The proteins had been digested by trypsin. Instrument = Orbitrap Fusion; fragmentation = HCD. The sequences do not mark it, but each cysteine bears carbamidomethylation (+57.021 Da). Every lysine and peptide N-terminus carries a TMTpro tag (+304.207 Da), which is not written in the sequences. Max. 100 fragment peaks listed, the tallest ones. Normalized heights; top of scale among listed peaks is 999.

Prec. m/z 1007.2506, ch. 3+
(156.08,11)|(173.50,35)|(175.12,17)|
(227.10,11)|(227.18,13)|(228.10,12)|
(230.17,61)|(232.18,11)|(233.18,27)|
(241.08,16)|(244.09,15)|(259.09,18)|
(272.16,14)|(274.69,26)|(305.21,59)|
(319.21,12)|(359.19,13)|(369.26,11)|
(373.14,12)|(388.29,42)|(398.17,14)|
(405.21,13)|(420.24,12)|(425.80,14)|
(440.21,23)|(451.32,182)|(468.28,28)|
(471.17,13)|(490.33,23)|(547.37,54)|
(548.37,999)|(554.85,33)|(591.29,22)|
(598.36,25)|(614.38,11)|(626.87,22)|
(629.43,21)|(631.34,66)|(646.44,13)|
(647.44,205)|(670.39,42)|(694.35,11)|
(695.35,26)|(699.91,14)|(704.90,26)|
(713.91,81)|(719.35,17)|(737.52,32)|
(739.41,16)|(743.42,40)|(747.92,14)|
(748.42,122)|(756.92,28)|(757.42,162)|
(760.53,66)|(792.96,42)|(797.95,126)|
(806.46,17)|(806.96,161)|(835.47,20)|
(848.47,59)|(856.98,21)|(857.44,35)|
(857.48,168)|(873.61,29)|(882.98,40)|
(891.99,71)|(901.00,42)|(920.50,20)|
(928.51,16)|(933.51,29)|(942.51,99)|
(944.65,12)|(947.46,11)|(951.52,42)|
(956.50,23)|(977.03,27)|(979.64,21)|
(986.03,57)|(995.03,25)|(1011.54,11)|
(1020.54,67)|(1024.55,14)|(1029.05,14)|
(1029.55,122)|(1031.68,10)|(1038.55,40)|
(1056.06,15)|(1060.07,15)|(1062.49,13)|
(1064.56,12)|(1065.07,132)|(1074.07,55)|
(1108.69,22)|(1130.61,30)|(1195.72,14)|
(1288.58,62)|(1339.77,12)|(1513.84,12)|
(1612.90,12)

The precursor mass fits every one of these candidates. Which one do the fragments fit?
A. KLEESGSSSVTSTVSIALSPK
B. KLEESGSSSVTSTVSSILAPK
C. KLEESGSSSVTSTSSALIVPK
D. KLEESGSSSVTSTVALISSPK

Answer: C, KLEESGSSSVTSTSSALIVPK.

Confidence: 99%
Fragment annotation:
y1	451.32
y2	548.37
y2++	274.69
y3	647.44
y4	760.53
y5	873.61
y6	944.65
y7	1031.68
b1	737.52
b1++	369.26
b2++	425.80
b3	979.64
b3++	490.33
b4	1108.69
b4++	554.85
b5	1195.72
b5++	598.36
b6++	626.87
b7	1339.77
b7++	670.39
b8++	713.91
b9	1513.84
b9++	757.42
b10	1612.90
b10++	806.96
b11++	857.48
b12++	901.00
b13++	951.52
b14++	995.03
b15++	1038.55
b16++	1074.07
b17++	1130.61
y3-H2O	629.43
b8-H2O++	704.90
b9-H2O++	748.42
b10-H2O++	797.95
b11-H2O++	848.47
b12-H2O++	891.99
b13-H2O++	942.51
b14-H2O++	986.03
b15-H2O++	1029.55
b16-H2O++	1065.07
internal LI	227.18
internal EE-H2O	241.08
internal EE	259.09
internal SAL	272.16
internal SSAL	359.19
tag ion	305.21